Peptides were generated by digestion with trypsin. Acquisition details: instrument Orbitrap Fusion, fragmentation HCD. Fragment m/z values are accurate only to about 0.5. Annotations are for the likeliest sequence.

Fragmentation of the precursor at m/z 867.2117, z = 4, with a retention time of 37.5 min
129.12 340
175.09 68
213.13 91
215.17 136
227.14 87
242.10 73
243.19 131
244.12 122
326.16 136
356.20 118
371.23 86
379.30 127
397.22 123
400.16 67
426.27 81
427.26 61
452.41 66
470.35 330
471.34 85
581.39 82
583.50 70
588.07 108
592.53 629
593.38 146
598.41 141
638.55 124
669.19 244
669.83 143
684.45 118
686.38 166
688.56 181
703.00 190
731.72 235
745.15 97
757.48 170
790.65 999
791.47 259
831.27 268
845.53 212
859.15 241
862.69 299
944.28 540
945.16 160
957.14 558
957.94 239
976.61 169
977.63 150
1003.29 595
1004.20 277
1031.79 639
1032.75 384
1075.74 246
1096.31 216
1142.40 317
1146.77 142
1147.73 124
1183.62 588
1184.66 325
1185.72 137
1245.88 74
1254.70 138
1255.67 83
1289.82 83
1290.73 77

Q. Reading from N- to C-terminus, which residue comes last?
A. Lysine, i.e. K.

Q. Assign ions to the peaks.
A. {"y3": 400.16, "y6": 686.38, "y7": 757.48, "y7^2": 379.30, "y11": 1183.62, "y11^2": 592.53, "y12": 1254.70, "y13^2": 684.45, "y15^2": 790.65, "y19^2": 1003.29, "y20^2": 1031.79, "y21^2": 1096.31, "y22^2": 1146.77, "y24^2": 1245.88, "y28^3": 957.14, "b2": 243.19, "b3": 371.23, "b4": 470.35, "b5": 598.41, "b9": 976.61, "b11^2": 588.07, "b12^2": 638.55, "b13^2": 703.00, "b14^2": 731.72, "b18^2": 944.28, "b22^2": 1142.40, "y1-18": 129.12, "y11-18^2": 583.50, "y16-18^2": 845.53, "b4-18": 452.41, "a2": 215.17, "prec-18^4": 862.69, "b4 13C": 471.34, "y11 13C": 1184.66, "y12 13C": 1255.67}

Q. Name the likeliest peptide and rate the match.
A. IEKVKPPPSPTTEGPSLQPDLAPEEAAGTQRPK
Confidence: confident